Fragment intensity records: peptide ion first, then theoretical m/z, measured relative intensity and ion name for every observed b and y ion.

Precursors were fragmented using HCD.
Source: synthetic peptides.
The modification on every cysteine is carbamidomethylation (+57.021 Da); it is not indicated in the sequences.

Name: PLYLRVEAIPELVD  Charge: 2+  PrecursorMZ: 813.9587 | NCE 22
1394.804: 7 "b12",
1281.720: 8 "b11",
1253.710: 2 "y11",
1055.625: 100 "b9",
942.541: 7 "b8",
871.504: 5 "b7",
756.414: 2 "y7",
747.440: 25 "b13^2",
697.906: 51 "b12^2",
685.377: 4 "y6",
643.393: 1 "b5",
641.364: 34 "b11^2",
627.359: 2 "y11^2",
576.842: 3 "b10^2",
572.293: 94 "y5",
528.316: 3 "b9^2",
374.207: 1 "b3",
346.197: 5 "y3",
233.113: 8 "y2",
211.144: 3 "b2"

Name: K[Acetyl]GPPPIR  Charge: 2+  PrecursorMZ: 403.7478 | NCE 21
636.383: 27 "y6",
632.377: 2 "b6",
579.361: 75 "y5",
482.309: 17 "y4",
422.240: 2 "b4",
385.256: 8 "y3",
325.187: 9 "b3",
290.184: 100 "y5^2",
228.134: 41 "b2",
175.119: 6 "y1"

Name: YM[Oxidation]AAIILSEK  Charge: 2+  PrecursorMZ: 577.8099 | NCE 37
991.549: 6 "y9",
844.514: 70 "y8",
773.477: 36 "y7",
702.440: 30 "y6",
589.356: 55 "y5",
566.264: 6 "b5",
496.278: 3 "y9^2",
476.271: 82 "y4",
453.180: 15 "b4",
382.143: 39 "b3",
363.187: 100 "y3",
311.106: 70 "b2",
276.155: 21 "y2",
147.113: 36 "y1"

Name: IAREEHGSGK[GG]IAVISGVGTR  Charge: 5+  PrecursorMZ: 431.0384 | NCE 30
937.449: 2 "b9",
880.427: 2 "b8",
793.395: 2 "b7",
788.434: 1 "b14^2",
736.374: 8 "b6",
731.892: 9 "b13^2",
689.394: 4 "y7",
682.357: 18 "b12^2",
646.839: 12 "b11^2",
604.318: 4 "y17^3",
599.315: 5 "b5",
590.297: 13 "b10^2",
576.310: 25 "y6",
573.976: 2 "b16^3",
561.304: 1 "y16^3",
489.278: 18 "y5",
488.264: 4 "b13^3",
470.272: 4 "b4",
469.228: 3 "b9^2",
455.241: 6 "b12^3",
440.717: 3 "b8^2",
432.257: 7 "y4",
431.562: 3 "b11^3",
397.201: 6 "b7^2",
393.867: 1 "b10^3",
368.690: 5 "b6^2",
333.188: 100 "y3",
276.167: 8 "y2",
216.632: 3 "y4^2",
185.128: 3 "b2",
175.119: 17 "y1",
167.098: 2 "y3^2"

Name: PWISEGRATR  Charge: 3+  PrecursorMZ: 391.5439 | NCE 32
889.485: 2 "y8",
776.401: 7 "y7",
689.369: 1 "y6",
560.326: 2 "y5",
538.286: 100 "y9^2",
445.246: 83 "y8^2",
388.704: 25 "y7^2",
347.204: 5 "y3",
345.188: 3 "y6^2",
284.139: 14 "b2",
280.667: 24 "y5^2",
276.167: 3 "y2",
175.119: 13 "y1"

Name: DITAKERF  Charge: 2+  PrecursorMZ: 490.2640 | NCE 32
751.410: 100 "y6",
650.362: 48 "y5",
579.325: 36 "y4",
451.230: 15 "y3",
432.751: 9 "y7^2",
407.725: 5 "b7^2",
376.208: 54 "y6^2",
330.166: 9 "b3",
325.685: 8 "y5^2",
322.187: 6 "y2",
290.166: 6 "y4^2",
229.118: 25 "b2",
166.086: 2 "y1"

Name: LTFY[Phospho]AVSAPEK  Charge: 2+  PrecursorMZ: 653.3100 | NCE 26
1192.529: 12 "y10",
1091.481: 56 "y9",
944.412: 37 "y8",
933.412: 1 "b8",
862.375: 2 "b7",
775.343: 5 "b6",
701.383: 23 "y7",
676.274: 6 "b5",
630.346: 16 "y6",
605.237: 7 "b4",
596.768: 40 "y10^2",
546.244: 100 "y9^2",
531.277: 33 "y5",
444.245: 14 "y4",
373.208: 30 "y3",
362.207: 1 "b3",
276.155: 1 "y2",
215.139: 23 "b2",
147.113: 5 "y1"